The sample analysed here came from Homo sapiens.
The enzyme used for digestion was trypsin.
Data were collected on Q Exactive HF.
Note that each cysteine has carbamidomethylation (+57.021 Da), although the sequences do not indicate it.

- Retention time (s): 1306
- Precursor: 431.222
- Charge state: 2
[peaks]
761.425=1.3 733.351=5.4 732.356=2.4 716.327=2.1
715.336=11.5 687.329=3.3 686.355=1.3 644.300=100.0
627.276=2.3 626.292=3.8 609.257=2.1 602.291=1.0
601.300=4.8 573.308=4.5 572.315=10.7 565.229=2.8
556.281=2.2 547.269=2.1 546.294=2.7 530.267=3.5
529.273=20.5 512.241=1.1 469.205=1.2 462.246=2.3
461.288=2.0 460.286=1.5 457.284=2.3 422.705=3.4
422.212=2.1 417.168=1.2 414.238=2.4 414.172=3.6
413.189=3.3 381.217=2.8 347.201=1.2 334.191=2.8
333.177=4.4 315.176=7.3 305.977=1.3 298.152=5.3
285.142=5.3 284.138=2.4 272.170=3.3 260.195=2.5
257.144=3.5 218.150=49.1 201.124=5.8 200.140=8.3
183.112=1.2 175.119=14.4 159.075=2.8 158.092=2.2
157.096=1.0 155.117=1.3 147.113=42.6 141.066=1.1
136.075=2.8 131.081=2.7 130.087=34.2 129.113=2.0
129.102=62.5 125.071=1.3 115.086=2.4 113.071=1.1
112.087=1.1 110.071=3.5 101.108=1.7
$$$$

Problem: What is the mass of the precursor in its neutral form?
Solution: 860.429 Da, where the mass equals 2 times (m/z − 1.00728).

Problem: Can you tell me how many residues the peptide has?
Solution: Peptide length = 8 residues.

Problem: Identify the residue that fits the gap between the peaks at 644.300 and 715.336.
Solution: For a gap of 71.036, the match is alanine (A), with residue mass 71.037.

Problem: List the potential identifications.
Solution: {"GTRVDDAK": "99%"}

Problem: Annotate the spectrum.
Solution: {"y1": 147.113, "y2": 218.150, "y3": 333.177, "y5": 547.269, "b2": 159.075, "b3": 315.176, "b5": 529.273, "b6": 644.300, "b7": 715.336, "y1-18": 129.102, "y1-17": 130.087, "y2-18": 200.140, "y2-17": 201.124, "b2-18": 141.066, "b3-17": 298.152, "b5-17": 512.241, "b6-18": 626.292, "b6-17": 627.276, "a2": 131.081, "immonium K": 101.108, "immonium R-17": 112.087, "immonium R": 129.113}

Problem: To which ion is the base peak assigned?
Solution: m/z: 644.300 | Ion: b6 | Description: the first 6 residues (GTRVDD), charge 1+

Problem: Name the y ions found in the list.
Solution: y1, y2, y3 and y5.